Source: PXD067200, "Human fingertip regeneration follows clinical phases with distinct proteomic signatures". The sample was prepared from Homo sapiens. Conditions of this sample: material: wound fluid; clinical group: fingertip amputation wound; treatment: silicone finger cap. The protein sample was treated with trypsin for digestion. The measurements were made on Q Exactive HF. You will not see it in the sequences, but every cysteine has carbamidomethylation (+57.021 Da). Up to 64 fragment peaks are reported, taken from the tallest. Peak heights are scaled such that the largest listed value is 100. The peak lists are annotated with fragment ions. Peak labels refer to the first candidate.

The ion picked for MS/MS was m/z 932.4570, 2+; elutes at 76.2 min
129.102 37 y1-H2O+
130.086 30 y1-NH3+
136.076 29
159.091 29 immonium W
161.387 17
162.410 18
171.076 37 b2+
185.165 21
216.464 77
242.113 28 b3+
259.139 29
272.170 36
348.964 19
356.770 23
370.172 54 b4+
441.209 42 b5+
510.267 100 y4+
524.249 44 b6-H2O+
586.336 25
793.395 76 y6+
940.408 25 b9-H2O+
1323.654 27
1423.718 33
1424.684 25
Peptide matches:
1. (+26)-SGAQATWTELPWPHEK (40%)